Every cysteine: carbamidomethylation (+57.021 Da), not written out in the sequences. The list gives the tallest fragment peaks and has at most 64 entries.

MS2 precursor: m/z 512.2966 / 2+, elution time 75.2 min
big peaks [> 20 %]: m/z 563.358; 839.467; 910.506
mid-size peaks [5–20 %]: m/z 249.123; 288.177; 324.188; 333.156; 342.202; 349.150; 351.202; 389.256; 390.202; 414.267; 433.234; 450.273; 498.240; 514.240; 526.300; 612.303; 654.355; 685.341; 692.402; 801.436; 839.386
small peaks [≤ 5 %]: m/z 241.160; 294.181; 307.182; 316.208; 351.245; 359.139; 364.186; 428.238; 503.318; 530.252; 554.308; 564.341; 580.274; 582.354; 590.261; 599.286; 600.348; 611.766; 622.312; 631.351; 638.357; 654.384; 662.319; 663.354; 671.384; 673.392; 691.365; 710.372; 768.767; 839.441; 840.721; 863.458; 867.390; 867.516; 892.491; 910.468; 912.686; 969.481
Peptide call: LAFELVGFK
Probability: 99%
Formula: C51H78N10O12
Precursor error: -1.4 ppm
Intensity explained: 51%
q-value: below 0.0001
Protein match: ApeA N-terminal domain-containing protein (Fjoh_3533, A5FE29)
Position in protein: 377-385
Observed mass: 1022.579 Da
What each peak is:
ion	m/z
y2	294.181
y3	351.202
y4	450.273
y5	563.358
y6	692.402
y7	839.467
y8	910.506
b6	673.392
y8-H2O	892.491
int. ELV	342.202
int. FEL	390.202

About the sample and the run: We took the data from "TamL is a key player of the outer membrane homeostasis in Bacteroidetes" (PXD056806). The biological material was derived from Flavobacterium johnsoniae. Digest: trypsin. Instrument | timsTOF Pro.